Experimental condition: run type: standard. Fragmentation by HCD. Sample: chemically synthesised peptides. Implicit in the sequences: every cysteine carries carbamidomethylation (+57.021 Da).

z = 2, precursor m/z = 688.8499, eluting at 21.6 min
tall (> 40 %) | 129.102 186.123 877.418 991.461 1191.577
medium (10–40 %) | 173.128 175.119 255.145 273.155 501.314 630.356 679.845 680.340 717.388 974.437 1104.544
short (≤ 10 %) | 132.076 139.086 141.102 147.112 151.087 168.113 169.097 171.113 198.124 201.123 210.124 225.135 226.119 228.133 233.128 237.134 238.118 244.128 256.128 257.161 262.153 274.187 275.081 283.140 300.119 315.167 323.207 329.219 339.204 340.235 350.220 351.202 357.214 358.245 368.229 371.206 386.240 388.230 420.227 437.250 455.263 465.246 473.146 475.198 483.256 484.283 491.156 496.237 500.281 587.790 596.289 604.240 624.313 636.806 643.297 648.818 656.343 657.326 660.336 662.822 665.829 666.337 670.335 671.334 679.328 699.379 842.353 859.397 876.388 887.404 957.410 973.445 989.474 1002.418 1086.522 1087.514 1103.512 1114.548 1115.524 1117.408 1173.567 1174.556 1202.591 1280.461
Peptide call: GKSINCSELNVR
Estimated confidence: almost certain
Calculated mass: 1375.6878 Da
Mass error: -1.9 ppm
Intensity explained: 77%
Observed mass: 1375.685 Da
Order not fixed by the main ion series: none
Interpreted peaks: 168.113: b2-H2O, 169.097: b2-NH3, 173.128: int(SI-CO), 175.119: y1, 186.123: b2, 201.123: int(SI), 228.133: int(IN), 255.145: b3-H2O, 256.128: b3-NH3, 257.161: y2-NH3, 273.155: b3, 274.187: y2, 275.081: int(NC), 315.167: int(SIN), 329.219: int(KSI), 358.245: a4, 368.229: b4-H2O, 371.206: y3-NH3, 386.240: b4, 388.230: y3, 475.198: int(SINC), 483.256: b5-NH3, 484.283: y4-NH3, 491.156: int(NCSE), 496.237: y8^2, 500.281: b5, 501.314: y4, 596.289: y10^2, 630.356: y5, 660.336: y11^2, 679.845: p-H2O^2, 680.340: p-NH3^2, 699.379: y6-H2O, 717.388: y6, 876.388: b8, 877.418: y7, 973.445: y8-H2O, 974.437: y8-NH3, 989.474: b9, 991.461: y8, 1087.514: y9-NH3, 1103.512: b10, 1104.544: y9, 1173.567: y10-H2O, 1174.556: y10-NH3, 1191.577: y10, 1202.591: b11